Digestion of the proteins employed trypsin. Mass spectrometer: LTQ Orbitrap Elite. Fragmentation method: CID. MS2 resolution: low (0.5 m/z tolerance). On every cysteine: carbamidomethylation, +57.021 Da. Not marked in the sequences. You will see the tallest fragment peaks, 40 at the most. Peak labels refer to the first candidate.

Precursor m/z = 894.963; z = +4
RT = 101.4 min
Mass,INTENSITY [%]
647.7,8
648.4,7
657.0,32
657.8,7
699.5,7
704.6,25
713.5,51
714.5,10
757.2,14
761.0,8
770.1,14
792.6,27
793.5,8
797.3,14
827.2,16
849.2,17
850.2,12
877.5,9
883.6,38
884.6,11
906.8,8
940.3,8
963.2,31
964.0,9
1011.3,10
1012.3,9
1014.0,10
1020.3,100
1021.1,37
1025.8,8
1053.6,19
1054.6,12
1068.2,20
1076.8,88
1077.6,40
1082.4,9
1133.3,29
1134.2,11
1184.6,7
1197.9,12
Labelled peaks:
657.0	b12²⁺
699.5	y12²⁺
713.5	b13²⁺
770.1	b14²⁺
792.6	y14²⁺ or y21-H2O³⁺
827.2	b15²⁺
849.2	y15²⁺
883.6	b16²⁺
906.8	y16²⁺
940.3	b9
963.2	y17²⁺
1020.3	y18²⁺
1053.6	b10
1054.6	b10 iso1
1076.8	y19²⁺
1133.3	y20²⁺
1184.6	b11
Proposed sequence: SLIAGHMTEIMQLLNLDLADDSLMETPHRIAK - probable, 90%
Chemical formula: C154H258N42O49S3
Intensity explained: 62%
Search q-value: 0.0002
Measured neutral mass: 3575.823 Da
Residues the ladder does not order: S1-E9, L18-D20, D21-K32